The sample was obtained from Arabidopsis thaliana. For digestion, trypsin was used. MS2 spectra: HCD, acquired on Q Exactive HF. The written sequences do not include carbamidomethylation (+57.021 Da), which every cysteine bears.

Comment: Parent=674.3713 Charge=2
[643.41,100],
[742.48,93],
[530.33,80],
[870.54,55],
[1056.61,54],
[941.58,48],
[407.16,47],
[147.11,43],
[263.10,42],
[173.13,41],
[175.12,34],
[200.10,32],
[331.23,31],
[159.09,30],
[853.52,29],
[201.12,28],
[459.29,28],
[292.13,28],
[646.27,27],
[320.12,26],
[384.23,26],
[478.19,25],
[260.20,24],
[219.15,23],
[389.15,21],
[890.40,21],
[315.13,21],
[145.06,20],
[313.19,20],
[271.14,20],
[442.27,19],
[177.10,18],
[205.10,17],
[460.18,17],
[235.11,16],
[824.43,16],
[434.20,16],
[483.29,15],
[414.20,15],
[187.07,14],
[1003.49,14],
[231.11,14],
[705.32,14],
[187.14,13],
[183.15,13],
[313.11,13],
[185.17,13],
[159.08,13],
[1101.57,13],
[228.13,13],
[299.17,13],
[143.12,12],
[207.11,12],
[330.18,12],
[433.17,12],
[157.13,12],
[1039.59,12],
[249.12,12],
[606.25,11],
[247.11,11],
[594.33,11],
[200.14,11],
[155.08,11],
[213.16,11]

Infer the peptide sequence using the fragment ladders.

At charge 2+, a precursor m/z of 674.3713 gives a neutral mass of 1346.728 Da.

The y ions, taken from the C-terminus, build up from water plus a proton (19.018):
y1 147.11: +128.09 = K
y2 260.20: +113.09 = L/I
y3 331.23: +71.03 = A
y4 459.29: +128.06 = Q
y5 530.33: +71.04 = A
y6 643.41: +113.08 = L/I
y7 742.48: +99.07 = V
y8 870.54: +128.06 = Q
y9 941.58: +71.04 = A
y10 1056.61: +115.03 = D
Last y ion to whole peptide (MH+): 291.13 = perhaps Q + Y (order unknown)

b series, N-terminal residue first, counted from a proton (1.007):
b2 145.06: +144.05 = perhaps G + S (order unknown)
b3 292.13: +147.07 = F
b4 407.16: +115.03 = D
b5 478.19: +71.03 = A
b7 705.32: +227.13 = perhaps A + R, or L/I + N, or Q + V (order unknown)

What the steps support is <144.05>FDAQVLAQALK; they leave the rest open. I and L are not distinguished.

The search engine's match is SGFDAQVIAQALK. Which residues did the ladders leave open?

- SG: calculated 144.053, observed 144.05
Peptide mass: 1346.719 Da (calculated).

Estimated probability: 0.99
Fragment annotation: 643.41 (y6), 742.48 (y7), 530.33 (y5), 870.54 (y8), 1056.61 (y10), 941.58 (y9), 407.16 (b4), 147.11 (y1), 263.10 (internal FD), 200.10 (internal AQ), 331.23 (y3), 853.52 (y8-NH3), 459.29 (y4), 292.13 (b3), 320.12 (internal GFD), 384.23 (internal IAQA), 478.19 (b5), 260.20 (y2), 389.15 (b4-H2O), 315.13 (internal DAQ), 145.06 (b2), 313.19 (internal IAQ), 271.14 (internal AQA), 442.27 (y4-NH3), 177.10 (internal GF-CO), 205.10 (internal GF), 460.18 (b5-H2O), 235.11 (internal FD-CO), 414.20 (internal DAQV), 187.07 (internal DA), 705.32 (b7), 185.17 (internal VI-CO), 159.08 (internal DA-CO), 228.13 (internal QV), 299.17 (internal AQV), 200.14 (internal QV-CO), 213.16 (internal VI)